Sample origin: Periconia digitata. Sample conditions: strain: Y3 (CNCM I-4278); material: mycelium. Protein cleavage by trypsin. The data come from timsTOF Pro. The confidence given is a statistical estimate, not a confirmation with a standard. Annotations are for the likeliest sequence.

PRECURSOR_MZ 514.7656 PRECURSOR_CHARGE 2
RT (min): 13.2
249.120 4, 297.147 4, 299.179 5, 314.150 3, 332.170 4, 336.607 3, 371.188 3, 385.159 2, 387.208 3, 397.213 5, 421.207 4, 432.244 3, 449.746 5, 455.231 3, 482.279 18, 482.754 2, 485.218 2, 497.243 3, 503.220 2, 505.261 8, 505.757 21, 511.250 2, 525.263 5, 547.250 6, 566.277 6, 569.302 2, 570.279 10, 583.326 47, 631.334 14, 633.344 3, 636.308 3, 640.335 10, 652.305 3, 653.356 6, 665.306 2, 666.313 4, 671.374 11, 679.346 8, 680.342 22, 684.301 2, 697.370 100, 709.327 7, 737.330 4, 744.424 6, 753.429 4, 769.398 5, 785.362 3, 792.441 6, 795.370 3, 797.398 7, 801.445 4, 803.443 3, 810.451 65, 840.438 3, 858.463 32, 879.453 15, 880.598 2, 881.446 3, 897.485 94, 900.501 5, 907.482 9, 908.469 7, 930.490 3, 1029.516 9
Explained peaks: 482.279: y4 | 583.326: y5 | 697.370: y6 | 810.451: y7 | 897.485: y8 | 547.250: b5 | 684.301: b6 | 797.398: b7 | 680.342: y6-17 | 792.441: y7-18 | 397.213: y7-17^2 | 314.150: b3-18 | 769.398: a7 | 505.757: precursor-18^2
Interpretation: MSINTHLGR
Match confidence: 99%
Alternatives: none
PTMs: none
Monoisotopic mass: 1027.5233 Da
Share of listed intensity explained: 60%
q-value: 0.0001
Protein match: non-specific serine/threonine protein kinase (PDIGIT_LOCUS11299, A0A9W4UPU2)
Taxon: Periconia digitata
Measured neutral mass: 1027.517 Da
Specificity: one end was not made by the enzyme
Residues whose order the peaks leave open: G8-R9